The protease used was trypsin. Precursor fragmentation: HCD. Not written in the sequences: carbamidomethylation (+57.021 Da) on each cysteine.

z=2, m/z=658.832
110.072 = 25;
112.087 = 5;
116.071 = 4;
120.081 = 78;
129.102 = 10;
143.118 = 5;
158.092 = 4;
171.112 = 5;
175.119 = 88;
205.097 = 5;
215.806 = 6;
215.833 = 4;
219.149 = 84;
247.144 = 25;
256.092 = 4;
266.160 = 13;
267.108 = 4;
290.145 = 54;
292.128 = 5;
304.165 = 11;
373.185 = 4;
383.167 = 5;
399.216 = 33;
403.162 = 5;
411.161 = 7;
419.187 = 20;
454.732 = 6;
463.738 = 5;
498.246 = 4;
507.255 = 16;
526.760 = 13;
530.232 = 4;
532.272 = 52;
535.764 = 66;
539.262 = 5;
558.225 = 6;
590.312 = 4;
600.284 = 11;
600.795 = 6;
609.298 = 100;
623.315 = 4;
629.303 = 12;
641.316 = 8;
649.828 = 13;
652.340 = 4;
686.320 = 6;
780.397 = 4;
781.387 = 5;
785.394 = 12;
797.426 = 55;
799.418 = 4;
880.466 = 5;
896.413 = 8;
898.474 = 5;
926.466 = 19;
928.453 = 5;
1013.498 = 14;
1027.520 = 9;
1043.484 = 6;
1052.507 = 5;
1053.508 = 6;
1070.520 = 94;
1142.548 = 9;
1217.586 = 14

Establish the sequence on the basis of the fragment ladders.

The neutral mass of the precursor (m/z 658.832, 2+) is 1315.649 Da.

In the y series, reading runs from the C-terminus and begins at water plus a proton (19.018):
y1 175.119: +156.101 = R
y2 290.145: +115.026 = D
y3 419.187: +129.042 = E
y4 532.272: +113.085 = L/I
y6 797.426: +265.154 = a gap that fits H + K (order open)
y7 926.466: +129.040 = E
y8 1013.498: +87.032 = S
y9 1070.520: +57.022 = G
y10 1217.586: +147.066 = F
Step from the final y ion to the whole peptide (MH+): 99.07 = V

b series from the N-terminal end, starting value H+ (1.007):
b2 247.144: +246.137 = a gap that fits F + V (order open)
b3 304.165: +57.021 = G
b ion 785.394: +481.229 = an unassigned stretch
b ion 898.474: +113.080 = L/I
b ion 1027.520: +129.046 = E
b ion 1142.548: +115.028 = D
From the last b ion to the whole peptide (MH+ - H2O): 156.10 = R

Result: VFGSE[gap 265.154]LEDR, incomplete where a mass is shown. Leu and Ile weigh the same, so both are written L.

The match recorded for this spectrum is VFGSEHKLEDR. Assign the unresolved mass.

The gap of 265.154 is HK, calculated 265.154.
The peptide's calculated mass is 1315.652 Da.

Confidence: firm
Assignments: 110.072 immonium H, 112.087 immonium R-NH3, 120.081 immonium F, 158.092 y1-NH3, 175.119 y1, 205.097 internal-FG, 219.149 a2, 247.144 b2, 266.160 internal-HK, 267.108 internal-EH, 290.145 y2, 292.128 internal-FGS, 304.165 b3, 373.185 b4-H2O, 399.216 y6++, 411.161 internal-GSEH, 419.187 y3, 454.732 y7-H2O++, 463.738 y7++, 498.246 y8-H2O++, 507.255 y8++, 526.760 y9-H2O++, 532.272 y4, 535.764 y9++, 609.298 y10++, 649.828 precursor-H2O++, 780.397 y6-NH3, 785.394 b7, 797.426 y6, 880.466 b8-H2O, 898.474 b8, 926.466 y7, 1013.498 y8, 1027.520 b9, 1052.507 y9-H2O, 1053.508 y9-H2O isotope, 1070.520 y9, 1142.548 b10, 1217.586 y10